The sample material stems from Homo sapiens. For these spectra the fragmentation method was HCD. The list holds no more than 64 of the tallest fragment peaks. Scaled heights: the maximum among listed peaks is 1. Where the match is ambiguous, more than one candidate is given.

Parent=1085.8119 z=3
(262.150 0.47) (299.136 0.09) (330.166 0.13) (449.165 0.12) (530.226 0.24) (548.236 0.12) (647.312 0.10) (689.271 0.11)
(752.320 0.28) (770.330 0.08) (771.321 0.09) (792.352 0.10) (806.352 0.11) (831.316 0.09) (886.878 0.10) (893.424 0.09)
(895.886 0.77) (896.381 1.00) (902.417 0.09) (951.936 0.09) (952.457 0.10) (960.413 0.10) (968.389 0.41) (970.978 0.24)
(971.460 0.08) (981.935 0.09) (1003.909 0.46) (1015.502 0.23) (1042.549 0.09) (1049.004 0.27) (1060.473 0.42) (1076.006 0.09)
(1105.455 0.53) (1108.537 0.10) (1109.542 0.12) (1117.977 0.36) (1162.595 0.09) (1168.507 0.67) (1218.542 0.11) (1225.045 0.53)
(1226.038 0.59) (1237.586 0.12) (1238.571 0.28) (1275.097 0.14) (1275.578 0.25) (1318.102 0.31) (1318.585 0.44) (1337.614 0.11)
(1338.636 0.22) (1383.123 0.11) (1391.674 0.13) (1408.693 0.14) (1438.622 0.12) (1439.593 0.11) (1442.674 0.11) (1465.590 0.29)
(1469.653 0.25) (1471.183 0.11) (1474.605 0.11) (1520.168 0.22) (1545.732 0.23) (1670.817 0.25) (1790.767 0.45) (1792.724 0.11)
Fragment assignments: y2 262.150 | y8 752.320 | y10 968.389 | y11 1105.455 | y12 1218.542 | y14 1465.590 | y17 1790.767 | y17 2+ 895.886 | y18 2+ 960.413 | y19 2+ 1003.909 | y20 2+ 1060.473 | y21 2+ 1117.977 | y22 2+ 1168.507 | y23 2+ 1225.045 | y25 2+ 1318.102 | y28 2+ 1469.653 | y29 2+ 1520.168 | b8 806.352 | y17-H2O 2+ 886.878 | b3-H2O 299.136 | b7-H2O 689.271 | b9-NH3 902.417 | b13-NH3 1318.585 | internal LTD 330.166 | y17 2+ M+1 896.381
Best candidate: NTTSSESVLTDLSEPEVC(cam)SIHSESSGGSDSR with an M+1 precursor (fairly high)
PTMs: carbamidomethylation on C18 | Elemental formula: C128H208N38O59S | Bonds covered: 16 of 30 | Species: Homo sapiens | Order taken from the database: N1-T2, S4-E6, S7-V8, P15-V17, C18-S19, S22-E23, S24-D29, S30-R31